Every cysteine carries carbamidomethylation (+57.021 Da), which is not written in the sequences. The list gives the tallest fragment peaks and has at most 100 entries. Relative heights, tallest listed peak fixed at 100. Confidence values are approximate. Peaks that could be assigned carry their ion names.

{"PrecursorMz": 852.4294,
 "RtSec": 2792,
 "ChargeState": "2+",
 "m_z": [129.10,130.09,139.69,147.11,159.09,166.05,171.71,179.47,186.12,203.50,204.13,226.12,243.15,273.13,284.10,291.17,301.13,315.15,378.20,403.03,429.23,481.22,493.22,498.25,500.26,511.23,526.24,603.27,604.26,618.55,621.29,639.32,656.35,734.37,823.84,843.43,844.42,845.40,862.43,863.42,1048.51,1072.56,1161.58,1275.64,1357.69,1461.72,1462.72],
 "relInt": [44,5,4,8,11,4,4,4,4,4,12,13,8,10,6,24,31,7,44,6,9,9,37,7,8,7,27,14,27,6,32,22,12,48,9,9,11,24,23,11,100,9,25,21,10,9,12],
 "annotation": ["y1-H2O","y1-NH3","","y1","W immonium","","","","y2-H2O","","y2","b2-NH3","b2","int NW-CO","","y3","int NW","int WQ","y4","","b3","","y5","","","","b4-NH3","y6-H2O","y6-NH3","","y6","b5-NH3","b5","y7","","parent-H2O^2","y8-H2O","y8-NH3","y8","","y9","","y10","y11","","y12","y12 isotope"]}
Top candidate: KNWNIWQIQDSSGK (high, 99%)
Modifications: none | Elemental formula: C76H114N22O23 | Theoretical neutral mass: 1702.8427 Da | Matched intensity: 86% | Bond coverage: 12 of 13 | From protein: Collagen alpha-1(IX) chain (COL9A1, P20849) | Neutral mass: 1702.844 Da

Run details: The biological material was derived from Homo sapiens. The protease used was trypsin. Which fragmentation method? HCD.